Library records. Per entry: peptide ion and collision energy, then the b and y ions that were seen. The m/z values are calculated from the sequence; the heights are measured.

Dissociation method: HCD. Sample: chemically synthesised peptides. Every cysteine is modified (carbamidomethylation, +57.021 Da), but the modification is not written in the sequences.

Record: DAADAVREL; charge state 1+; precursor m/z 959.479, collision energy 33
187.071 82 b2
258.108 109 b3
261.145 13 y2
373.135 186 b4
417.246 64 y3
444.173 326 b5
516.314 45 y4
543.241 88 b6
587.351 999 y5
699.342 149 b7
702.378 47 y6
773.415 19 y7
828.385 82 b8
844.452 702 y8

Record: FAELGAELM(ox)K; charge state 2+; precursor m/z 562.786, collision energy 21
147.113 86 y1
219.113 611 b2
294.148 45 y2
332.670 17 y6 2+
348.155 628 b3
389.212 19 y7 2+
407.232 63 y3
453.734 137 y8 2+
461.239 313 b4
489.252 48 y9 2+
518.261 62 b5
536.275 137 y4
589.298 46 b6
607.312 146 y5
664.333 999 y6
718.341 26 b7
777.417 477 y7
831.425 19 b8
906.460 511 y8
977.497 108 y9
978.460 74 b9

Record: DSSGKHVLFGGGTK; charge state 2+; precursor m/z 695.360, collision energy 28
147.113 322 y1
248.160 181 y2
419.225 284 y5
566.293 314 y6
622.307 190 b13 2+
637.846 999 y13 2+
679.377 554 y7
711.342 337 b7
778.446 437 y8
824.426 174 b8
915.505 776 y9
971.495 238 b9
1085.537 176 b11

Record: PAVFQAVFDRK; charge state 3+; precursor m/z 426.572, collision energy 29
147.113 16 y1
152.111 52 y2 2+
169.097 151 b2
209.624 3 y3 2+
268.166 163 b3
283.158 123 y4 2+
303.214 120 y2
332.692 84 y5 2+
368.211 32 y6 2+
415.234 152 b4
418.241 156 y3
505.775 134 y8 2+
543.293 225 b5
555.309 118 y9 2+
565.309 999 y4
590.827 175 y10 2+
614.330 303 b6
664.378 284 y5
713.398 17 b7
735.415 200 y6
863.473 42 y7
975.493 12 b9
1010.542 23 y8

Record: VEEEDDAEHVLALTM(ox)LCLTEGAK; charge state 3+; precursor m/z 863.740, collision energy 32
229.118 999 b2
275.171 329 y3
505.262 373 y5
577.236 227 b10 2+
778.376 674 y7
891.460 461 y8
1054.396 409 b9
1139.543 507 y10
1266.548 279 b11
1323.665 306 y12
1337.586 349 b12
1698.753 269 b15

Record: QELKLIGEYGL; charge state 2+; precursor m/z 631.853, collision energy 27
132.102 374 y1
189.123 999 y2
258.108 217 b2
352.187 971 y3
371.193 140 b3
456.263 107 b8 2+
481.229 28 y4
499.287 46 b4
537.795 100 b9 2+
538.251 297 y5
566.306 180 b10 2+
612.372 133 b5
651.335 181 y6
725.456 323 b6
764.419 98 y7
782.477 57 b7
892.514 186 y8
911.520 433 b8
1005.598 330 y9
1074.583 217 b9
1131.604 142 b10
1134.641 58 y10

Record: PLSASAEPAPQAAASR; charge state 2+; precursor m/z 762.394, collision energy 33
175.119 42 y1
211.144 201 b2
262.151 20 y2
298.176 180 b3
333.188 24 y3
369.213 79 b4
404.225 22 y4
434.735 18 y9 2+
456.245 48 b5
475.262 34 y5
527.282 38 b6
656.325 71 b7
700.374 153 y7
753.378 35 b8
771.411 29 y8
868.464 999 y9
997.506 184 y10
1068.543 169 y11
1155.575 190 y12
1226.612 87 y13
1313.644 250 y14
1426.729 44 y15

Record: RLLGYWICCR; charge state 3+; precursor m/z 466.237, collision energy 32
175.119 115 y1
248.094 34 y3 2+
270.192 29 b2
304.636 41 y4 2+
335.150 111 y2
383.277 36 b3
395.224 22 b6 2+
397.675 6 y5 2+
440.298 305 b4
495.180 999 y3
603.361 675 b5
608.264 655 y4
789.441 327 b6
794.344 131 y5
902.525 16 b7

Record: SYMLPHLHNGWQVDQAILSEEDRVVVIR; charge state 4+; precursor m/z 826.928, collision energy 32
175.119 160 y1
251.103 692 b2
371.258 118 y6 2+
382.143 504 b3
428.772 37 y7 2+
493.293 52 y8 2+
495.227 65 b4
575.777 25 b10 2+
601.330 103 y10 2+
657.872 193 y11 2+
668.816 76 b11 2+
714.414 285 y12 2+
732.846 137 b12 2+
741.509 46 y6
749.933 265 y13 2+
782.380 67 b13 2+
813.962 425 y14 2+
821.763 116 y21 3+
842.423 81 b7
859.458 120 y22 3+
871.476 718 y15 2+
903.923 32 b15 2+
905.144 155 y23 3+
921.010 488 y16 2+
937.495 999 y24 3+
939.441 63 b16 2+
940.457 30 b24 3+
973.480 23 b25 3+
975.189 131 y25 3+
979.482 35 b8
985.039 248 y17 2+
1018.870 199 y26 3+
1078.079 53 y18 2+
1106.590 163 y19 2+
1150.546 33 b10
1163.611 188 y20 2+
1232.141 183 y21 2+
1288.683 96 y22 2+
1336.625 31 b11
1357.212 21 y23 2+

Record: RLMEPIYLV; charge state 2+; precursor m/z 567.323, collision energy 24
118.086 54 y1
231.170 215 y2
314.168 13 b5 2+
370.710 31 b6 2+
394.234 55 y3
452.241 274 b7 2+
508.784 171 b8 2+
530.276 48 b4
604.370 26 y5
627.328 18 b5
740.412 561 b6
903.476 999 b7
1016.560 181 b8

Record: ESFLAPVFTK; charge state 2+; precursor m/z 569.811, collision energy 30
147.113 31 y1
217.082 102 b2
248.160 80 y2
296.179 55 y5 2+
331.697 15 y6 2+
364.150 94 b3
388.239 4 y7 2+
395.229 187 y3
461.773 12 y8 2+
477.234 18 b4
494.297 34 y4
548.271 4 b5
591.350 999 y5
662.387 839 y6
775.471 369 y7
922.540 170 y8
1009.572 24 y9

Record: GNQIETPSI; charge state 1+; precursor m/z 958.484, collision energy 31
172.072 149 b2
219.134 129 y2
300.130 999 b3
316.187 819 y3
413.214 255 b4
417.234 425 y4
542.257 96 b5
643.305 174 b6

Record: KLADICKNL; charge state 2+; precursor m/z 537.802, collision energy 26
132.102 160 y1
242.186 248 b2
246.145 461 y2
313.223 101 b3
374.240 143 y3
415.234 87 b7 2+
428.250 302 b4
472.255 635 b8 2+
534.270 412 y4
541.334 356 b5
647.354 281 y5
701.365 361 b6
762.381 200 y6
829.460 999 b7
833.419 919 y7
946.503 635 y8